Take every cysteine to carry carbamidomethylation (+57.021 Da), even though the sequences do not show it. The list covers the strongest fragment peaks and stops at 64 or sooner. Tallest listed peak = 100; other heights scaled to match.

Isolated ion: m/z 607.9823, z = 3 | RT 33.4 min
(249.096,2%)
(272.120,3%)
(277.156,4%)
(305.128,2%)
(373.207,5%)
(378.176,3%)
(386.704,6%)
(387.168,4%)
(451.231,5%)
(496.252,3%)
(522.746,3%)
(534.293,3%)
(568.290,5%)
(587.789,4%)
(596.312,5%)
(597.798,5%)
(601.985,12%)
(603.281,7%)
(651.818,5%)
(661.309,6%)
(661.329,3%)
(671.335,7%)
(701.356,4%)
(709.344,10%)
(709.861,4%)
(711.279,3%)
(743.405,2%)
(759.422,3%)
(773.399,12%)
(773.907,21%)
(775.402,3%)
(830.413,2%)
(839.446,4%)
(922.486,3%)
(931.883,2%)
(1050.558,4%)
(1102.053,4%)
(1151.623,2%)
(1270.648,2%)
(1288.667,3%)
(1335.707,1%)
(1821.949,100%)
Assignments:
ion	m/z
y6	759.422
y7	922.486
y8	1050.558
y10	1288.667
y11^2	709.344
y12^2	773.399
b2	277.156
b4	534.293
b6^2	386.704
b12^2	773.907
y10-18	1270.648
b9-17^2	587.789
b10-18^2	651.818
parent-18^3	601.985
parent	1821.949
int. KEHT	496.252
Possible identities: {"LYKEHTQYQEILEK": "near certain, 99%"}
Monoisotopic mass: 1820.9309 Da; Share of listed intensity explained: 67%; Bonds covered: 7 of 13; Residues whose order the peaks leave open: L1-Y2, H5-T6, Q9-L12, E13-K14

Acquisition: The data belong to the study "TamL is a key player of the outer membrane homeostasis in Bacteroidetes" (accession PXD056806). The sample was obtained from Flavobacterium johnsoniae. Sample details: medium: CYE medium. The protease used was trypsin. The mass spectrometer was timsTOF Pro.